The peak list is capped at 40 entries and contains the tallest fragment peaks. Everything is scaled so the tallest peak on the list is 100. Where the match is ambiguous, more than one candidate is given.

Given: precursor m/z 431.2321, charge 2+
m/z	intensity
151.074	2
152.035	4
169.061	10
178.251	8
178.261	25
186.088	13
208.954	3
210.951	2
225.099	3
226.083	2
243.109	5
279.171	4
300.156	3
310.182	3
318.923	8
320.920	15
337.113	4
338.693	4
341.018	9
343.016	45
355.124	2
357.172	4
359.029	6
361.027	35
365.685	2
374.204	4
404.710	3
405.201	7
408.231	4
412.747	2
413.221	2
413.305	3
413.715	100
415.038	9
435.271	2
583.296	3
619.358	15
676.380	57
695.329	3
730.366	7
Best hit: GQGPSRFI
Match confidence: 0.99
Could also be: nothing close
Chemical formula: C38H60N12O11 | Mass error: -0.9 ppm | Intensity explained: 30% | Bond coverage: 5 of 7 | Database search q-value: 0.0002 | From protein: Sestrin-1 (SESN1, Q9Y6P5) | Position in protein: 45-52 | Order taken from the database: G1-Q2, P4-S5
Ion assignments:
- 279.17: y2
- 435.27: y3
- 619.36: y5
- 310.18: y5++
- 676.38: y6
- 338.69: y6++
- 186.09: b2
- 243.11: b3
- 583.30: b6
- 730.37: b7
- 365.69: b7++
- 169.06: b2-NH3
- 225.10: b3-H2O
- 226.08: b3-NH3
- 357.17: b7-NH3++

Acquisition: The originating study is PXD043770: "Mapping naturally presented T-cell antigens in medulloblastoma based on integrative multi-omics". Source organism: Homo sapiens. Conditions of this sample: material: brain tumor tissue; clinical group: medulloblastoma; extract: HLA class I immunoprecipitation (W6/32). Undigested sample; no protease applied. These are CID spectra acquired on Orbitrap Fusion Lumos.